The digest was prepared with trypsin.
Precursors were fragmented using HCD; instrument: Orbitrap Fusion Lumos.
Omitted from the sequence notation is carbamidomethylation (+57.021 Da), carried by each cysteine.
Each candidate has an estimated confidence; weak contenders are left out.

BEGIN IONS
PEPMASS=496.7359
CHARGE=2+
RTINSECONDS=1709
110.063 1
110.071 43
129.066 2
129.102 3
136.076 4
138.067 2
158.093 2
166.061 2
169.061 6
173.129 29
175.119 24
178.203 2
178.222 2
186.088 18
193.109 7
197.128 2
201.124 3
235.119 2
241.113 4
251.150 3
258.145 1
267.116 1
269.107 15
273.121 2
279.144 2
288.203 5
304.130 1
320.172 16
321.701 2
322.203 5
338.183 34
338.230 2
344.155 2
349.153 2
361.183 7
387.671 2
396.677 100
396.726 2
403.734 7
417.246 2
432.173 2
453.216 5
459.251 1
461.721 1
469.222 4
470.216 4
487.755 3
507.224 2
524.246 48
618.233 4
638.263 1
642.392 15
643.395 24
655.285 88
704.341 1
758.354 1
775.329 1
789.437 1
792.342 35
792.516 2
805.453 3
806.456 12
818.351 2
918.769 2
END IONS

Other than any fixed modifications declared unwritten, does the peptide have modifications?
None.

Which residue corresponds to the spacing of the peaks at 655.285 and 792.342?
The gap amounts to 137.057; the matching residue is histidine (H) at residue mass 137.059.

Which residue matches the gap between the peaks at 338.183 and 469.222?
The peaks are 131.039 apart, matching methionine (M) with residue mass 131.040.

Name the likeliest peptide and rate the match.
SLHMYADR
Estimated confidence: 99%

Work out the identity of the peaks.
mz,ion
110.071,Imm-H
136.076,Imm-Y
158.093,y1-NH3
173.129,a2
175.119,y1
201.124,b2
241.113,int. HM-CO
251.150,int. LH
269.107,int. HM
273.121,y2-NH3
320.172,b3-H2O
338.183,b3
344.155,y3-NH3
361.183,y3
387.671,y6-H2O++
396.677,y6++
432.173,int. HMY
453.216,y7++
469.222,b4
507.224,y4-NH3
524.246,y4
638.263,y5-NH3
655.285,y5
792.342,y6
818.351,b7

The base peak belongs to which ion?
Ion: y6++. m/z: 396.677. Corresponds to the last 6 residues (HMYADR), charge 2+.

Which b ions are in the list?
b2, b3, b4 and b7.

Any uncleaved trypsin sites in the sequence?
No missed cleavages.

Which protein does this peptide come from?
Apolipoprotein B-100 (APOB, F7CEU1), residues 1199 to 1206; it is shared, with other genes numbering 1.